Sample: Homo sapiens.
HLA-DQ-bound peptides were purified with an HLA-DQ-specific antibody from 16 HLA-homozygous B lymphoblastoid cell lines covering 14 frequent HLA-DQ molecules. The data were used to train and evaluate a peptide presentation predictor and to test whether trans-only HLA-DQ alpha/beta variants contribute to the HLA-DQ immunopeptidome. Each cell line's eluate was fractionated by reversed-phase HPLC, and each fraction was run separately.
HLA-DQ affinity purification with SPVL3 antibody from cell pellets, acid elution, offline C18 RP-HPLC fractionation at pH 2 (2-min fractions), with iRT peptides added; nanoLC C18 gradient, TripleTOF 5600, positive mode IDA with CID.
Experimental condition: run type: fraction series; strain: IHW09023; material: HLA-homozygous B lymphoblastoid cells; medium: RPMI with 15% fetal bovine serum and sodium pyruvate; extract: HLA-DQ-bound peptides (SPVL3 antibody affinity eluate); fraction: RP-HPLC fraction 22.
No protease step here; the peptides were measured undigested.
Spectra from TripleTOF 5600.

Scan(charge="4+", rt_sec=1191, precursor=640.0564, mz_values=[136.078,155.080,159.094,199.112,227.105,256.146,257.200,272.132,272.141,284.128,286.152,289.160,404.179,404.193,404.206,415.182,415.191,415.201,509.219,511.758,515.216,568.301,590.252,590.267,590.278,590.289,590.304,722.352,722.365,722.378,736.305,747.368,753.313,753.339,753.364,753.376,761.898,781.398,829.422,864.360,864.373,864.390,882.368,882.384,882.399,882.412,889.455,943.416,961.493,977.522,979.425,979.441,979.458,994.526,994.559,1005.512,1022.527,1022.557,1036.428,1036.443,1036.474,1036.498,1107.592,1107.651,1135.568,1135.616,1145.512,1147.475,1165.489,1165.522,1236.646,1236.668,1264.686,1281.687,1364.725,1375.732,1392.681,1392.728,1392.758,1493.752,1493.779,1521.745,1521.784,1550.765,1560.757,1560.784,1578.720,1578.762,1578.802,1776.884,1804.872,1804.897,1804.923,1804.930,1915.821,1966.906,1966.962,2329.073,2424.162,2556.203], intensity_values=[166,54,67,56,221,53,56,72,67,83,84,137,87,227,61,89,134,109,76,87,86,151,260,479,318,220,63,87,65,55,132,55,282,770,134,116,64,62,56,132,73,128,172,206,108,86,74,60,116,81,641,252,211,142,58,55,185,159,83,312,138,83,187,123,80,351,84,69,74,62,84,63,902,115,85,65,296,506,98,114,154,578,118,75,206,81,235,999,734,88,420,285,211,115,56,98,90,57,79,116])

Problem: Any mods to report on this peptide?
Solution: No modification to report.

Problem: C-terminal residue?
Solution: N, that is, asparagine.

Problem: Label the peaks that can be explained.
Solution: 289.160 [y2] | 404.193 [y3] | 590.267 [y4] | 753.339 [y5] | 882.368 [y6] | 979.425 [y7] | 1036.443 [y8] | 1165.489 [y9] | 286.152 [b2] | 415.191 [b3] | 1022.527 [b8] | 511.758 [b8^2] | 1135.616 [b9] | 568.301 [b9^2] | 1392.681 [b11] | 1521.745 [b12] | 1578.762 [b13] | 1804.872 [b15] | 272.132 [y2-17] | 736.305 [y5-17] | 864.360 [y6-18] | 1147.475 [y9-18] | 722.352 [b6-17] | 1005.512 [b8-17] | 1560.757 [b13-18] | 829.422 [b14-18^2] | 994.526 [a8] | 1107.592 [a9] | 1493.752 [a12] | 1550.765 [a13] | 1776.884 [a15] | 155.080 [int GP] | 227.105 [int EP] | 284.128 [int EGP] | 136.078 [imm(Y)] | 159.094 [imm(W)]

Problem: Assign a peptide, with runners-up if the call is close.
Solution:
1. REEPRAPWIEQEGPEYWDRN | 0.99

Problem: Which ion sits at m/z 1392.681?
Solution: The signal at m/z 1392.681 is annotated b11: the first 11 residues (REEPRAPWIEQ), charge 1+.

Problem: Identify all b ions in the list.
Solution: b2, b3, b8, b9, b11, b12, b13 and b15.